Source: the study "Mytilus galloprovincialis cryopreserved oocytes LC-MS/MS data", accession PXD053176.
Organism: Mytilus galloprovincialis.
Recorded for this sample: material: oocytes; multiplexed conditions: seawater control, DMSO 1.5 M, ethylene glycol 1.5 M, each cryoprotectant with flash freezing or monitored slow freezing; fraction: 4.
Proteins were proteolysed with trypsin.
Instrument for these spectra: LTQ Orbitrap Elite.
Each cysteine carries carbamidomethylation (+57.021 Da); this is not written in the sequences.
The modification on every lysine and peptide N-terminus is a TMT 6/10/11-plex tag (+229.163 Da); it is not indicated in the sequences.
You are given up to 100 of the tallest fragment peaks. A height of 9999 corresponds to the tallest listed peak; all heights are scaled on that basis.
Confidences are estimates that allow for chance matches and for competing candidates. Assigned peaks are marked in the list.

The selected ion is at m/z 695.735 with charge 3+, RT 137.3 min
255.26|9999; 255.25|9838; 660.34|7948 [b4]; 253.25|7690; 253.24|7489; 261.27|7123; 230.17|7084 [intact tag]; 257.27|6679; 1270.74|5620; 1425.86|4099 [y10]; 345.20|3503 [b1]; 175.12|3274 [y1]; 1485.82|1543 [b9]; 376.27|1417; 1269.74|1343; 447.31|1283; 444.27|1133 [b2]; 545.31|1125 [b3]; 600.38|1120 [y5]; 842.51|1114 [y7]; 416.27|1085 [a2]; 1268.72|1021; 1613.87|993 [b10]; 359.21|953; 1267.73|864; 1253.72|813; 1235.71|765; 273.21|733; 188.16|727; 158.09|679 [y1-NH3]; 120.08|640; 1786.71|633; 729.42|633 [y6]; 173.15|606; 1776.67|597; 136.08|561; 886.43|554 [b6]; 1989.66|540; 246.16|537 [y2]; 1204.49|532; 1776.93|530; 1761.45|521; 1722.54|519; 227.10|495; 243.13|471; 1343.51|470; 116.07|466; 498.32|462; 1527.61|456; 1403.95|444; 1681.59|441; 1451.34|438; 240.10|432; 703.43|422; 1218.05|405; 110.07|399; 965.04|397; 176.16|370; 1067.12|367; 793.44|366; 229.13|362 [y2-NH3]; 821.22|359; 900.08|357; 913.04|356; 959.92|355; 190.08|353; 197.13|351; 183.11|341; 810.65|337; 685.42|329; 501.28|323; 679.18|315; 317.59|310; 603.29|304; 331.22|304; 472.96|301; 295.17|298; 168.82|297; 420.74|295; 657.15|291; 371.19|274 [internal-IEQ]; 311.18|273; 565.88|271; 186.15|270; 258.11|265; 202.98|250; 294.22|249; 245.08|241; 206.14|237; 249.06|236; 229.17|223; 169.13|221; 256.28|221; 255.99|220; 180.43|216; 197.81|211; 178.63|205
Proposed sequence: DVTDPEKIEQLIAR
Assignment confidence: 0.99
Modified residues: only the fixed ones
Monoisotopic mass: 2084.1883 Da
Intensity explained: 30%
Bonds covered: 11 of 13
Protein match: Complex 1 LYR protein domain-containing protein (MGAL_10B055577, A0A8B6EVU1)
Protein's organism: Mytilus galloprovincialis
Order not fixed by the main ion series: P5-E6